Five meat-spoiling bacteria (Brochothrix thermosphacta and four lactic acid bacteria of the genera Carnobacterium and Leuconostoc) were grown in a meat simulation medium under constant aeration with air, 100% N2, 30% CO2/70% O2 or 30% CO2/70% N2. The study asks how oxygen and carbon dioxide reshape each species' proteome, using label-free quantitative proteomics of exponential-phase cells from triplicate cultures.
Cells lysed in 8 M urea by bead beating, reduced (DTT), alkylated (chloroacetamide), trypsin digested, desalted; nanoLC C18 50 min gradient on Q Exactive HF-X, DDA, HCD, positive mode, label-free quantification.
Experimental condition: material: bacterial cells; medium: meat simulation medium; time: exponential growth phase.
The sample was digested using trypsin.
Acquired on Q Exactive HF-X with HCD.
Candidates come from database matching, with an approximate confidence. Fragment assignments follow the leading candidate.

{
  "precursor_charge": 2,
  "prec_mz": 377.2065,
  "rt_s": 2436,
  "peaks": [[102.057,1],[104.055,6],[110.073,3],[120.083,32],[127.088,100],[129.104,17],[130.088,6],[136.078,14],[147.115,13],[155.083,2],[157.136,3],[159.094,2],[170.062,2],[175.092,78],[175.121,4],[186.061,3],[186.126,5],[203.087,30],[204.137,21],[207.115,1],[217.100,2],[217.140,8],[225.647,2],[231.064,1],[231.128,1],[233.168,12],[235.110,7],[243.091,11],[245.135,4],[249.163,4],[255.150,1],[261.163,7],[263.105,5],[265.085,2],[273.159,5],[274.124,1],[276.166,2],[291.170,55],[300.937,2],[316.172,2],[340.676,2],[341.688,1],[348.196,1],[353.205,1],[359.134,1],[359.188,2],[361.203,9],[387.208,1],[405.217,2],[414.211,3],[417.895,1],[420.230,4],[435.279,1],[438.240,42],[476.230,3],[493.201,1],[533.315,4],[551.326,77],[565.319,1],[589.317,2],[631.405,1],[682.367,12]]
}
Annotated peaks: y1 +K 147.115, y2 +G 204.137, y3 +S 291.170, y4 +F 438.240, y5 +L 551.326, y5^2+ 276.166, y6 +M 682.367, y6^2+ 341.688, b2 +AM 203.087, b3 +L 316.172, y1-18 129.104, y1-17 130.088, y2-18 186.126, y3-18 273.159, y4-18 420.230, y5-18 533.315, a2 175.092, int. FS-28 207.115, int. FS-18 217.100, int. ML-28 217.140, int. LF-28 233.168, int. FS 235.110, int. ML 245.135, int. LF 261.163, int. LFS 348.196, int. LFSG 405.217, imm M 104.055, imm F 120.083
Possible sequences:
#1 AMLFSGK: almost certain
Mods: none; Calculated monoisotopic mass: 752.3891 Da; Backbone bonds with an ion: 6 of 6; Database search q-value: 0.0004; Measured neutral mass: 752.398 Da